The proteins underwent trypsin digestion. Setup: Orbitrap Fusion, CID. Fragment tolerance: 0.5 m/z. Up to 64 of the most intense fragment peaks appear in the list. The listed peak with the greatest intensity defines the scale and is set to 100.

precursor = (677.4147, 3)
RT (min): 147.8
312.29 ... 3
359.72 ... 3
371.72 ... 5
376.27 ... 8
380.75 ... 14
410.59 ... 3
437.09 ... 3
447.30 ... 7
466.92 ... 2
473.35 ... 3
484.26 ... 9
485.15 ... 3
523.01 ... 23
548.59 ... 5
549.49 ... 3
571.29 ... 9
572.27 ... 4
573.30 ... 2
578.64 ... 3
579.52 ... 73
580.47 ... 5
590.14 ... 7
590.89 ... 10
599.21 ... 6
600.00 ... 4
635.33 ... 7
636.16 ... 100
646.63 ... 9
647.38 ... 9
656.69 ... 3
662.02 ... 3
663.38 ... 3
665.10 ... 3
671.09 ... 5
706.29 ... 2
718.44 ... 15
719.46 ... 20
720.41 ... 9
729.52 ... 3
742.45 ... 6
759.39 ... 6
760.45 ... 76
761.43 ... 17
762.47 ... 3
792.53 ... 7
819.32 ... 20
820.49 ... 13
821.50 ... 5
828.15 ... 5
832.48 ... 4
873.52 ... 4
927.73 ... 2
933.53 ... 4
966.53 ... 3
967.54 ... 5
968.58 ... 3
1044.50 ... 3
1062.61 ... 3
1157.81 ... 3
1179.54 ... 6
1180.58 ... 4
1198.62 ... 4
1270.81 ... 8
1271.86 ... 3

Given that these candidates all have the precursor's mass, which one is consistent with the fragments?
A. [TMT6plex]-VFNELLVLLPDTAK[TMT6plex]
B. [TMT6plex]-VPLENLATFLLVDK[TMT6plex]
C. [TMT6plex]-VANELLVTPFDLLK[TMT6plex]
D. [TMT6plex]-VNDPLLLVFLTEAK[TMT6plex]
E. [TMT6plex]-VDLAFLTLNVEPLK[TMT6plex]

[TMT6plex]-VFNELLVLLPDTAK[TMT6plex] (A). A count of matched b and y ions gives 17 for A, 3 for B, 5 for C, 2 for D and 2 for E.

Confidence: 99%
Peak identities: y1 376.27 | y5 2+ 380.75 | y2 447.30 | b7 2+ 523.01 | b8 2+ 579.52 | y9-H2O 2+ 590.89 | b9 2+ 636.16 | y4 663.38 | b4 719.46 | b4 M+1 720.41 | y5 760.45 | y5 M+1 761.43 | b12 2+ 792.53 | b13 2+ 828.15 | b5 832.48 | y6 873.52 | b8 1157.81 | b9 1270.81 | b9 M+1 1271.86